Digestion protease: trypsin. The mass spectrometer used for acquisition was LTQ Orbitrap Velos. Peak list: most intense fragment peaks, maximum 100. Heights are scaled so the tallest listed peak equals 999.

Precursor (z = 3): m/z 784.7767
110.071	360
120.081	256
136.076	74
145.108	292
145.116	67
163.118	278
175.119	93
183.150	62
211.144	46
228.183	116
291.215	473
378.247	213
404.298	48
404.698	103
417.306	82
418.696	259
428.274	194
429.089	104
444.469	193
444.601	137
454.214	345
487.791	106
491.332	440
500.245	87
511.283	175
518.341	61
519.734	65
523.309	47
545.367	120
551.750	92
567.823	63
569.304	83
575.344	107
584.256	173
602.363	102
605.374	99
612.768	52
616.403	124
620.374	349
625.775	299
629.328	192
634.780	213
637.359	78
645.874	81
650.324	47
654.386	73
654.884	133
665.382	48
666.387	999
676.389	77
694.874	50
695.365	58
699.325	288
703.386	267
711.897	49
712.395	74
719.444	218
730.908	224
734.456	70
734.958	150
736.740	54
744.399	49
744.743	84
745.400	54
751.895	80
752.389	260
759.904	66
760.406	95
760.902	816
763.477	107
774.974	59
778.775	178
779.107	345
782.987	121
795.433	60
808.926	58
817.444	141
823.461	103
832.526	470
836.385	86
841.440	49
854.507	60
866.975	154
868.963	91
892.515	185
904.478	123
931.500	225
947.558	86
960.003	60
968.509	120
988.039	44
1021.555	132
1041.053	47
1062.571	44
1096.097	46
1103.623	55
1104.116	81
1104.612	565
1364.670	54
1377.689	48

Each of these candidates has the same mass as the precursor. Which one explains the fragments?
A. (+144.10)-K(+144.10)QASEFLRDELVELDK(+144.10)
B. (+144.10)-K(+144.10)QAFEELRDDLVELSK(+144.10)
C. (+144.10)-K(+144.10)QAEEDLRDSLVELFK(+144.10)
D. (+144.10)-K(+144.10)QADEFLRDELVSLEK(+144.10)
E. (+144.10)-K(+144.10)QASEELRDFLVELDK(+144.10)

Answer: B ((+144.10)-K(+144.10)QAFEELRDDLVELSK(+144.10)).

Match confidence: confident
Peak identities: y1 (291.215); y2 (378.247); y3 (491.332); y4 (620.374); y5 (719.444); y6 (832.526); y7 (947.558); y8 (1062.571); y10^2+ (666.387); y11^2+ (730.908); y12^2+ (795.433); y13^2+ (868.963); y14^2+ (904.478); y15^2+ (968.509); b1 (417.306); b2 (545.367); b3 (616.403); b4 (763.477); b5 (892.515); b6 (1021.555); b6^2+ (511.283); b7^2+ (567.823); b8^2+ (645.874); b9^2+ (703.386); b10^2+ (760.902); b11^2+ (817.444); b12^2+ (866.975); b13^2+ (931.500); b14^2+ (988.039); y4-18 (602.363); y15-17^2+ (960.003); b8-17^2+ (637.359); b9-17^2+ (694.874); b10-18^2+ (751.895); b10-17^2+ (752.389); b11-17^2+ (808.926); prec-18^3+ (778.775); prec-17^3+ (779.107); int. LRDD (500.245); immonium F (120.081); whole tag (145.108)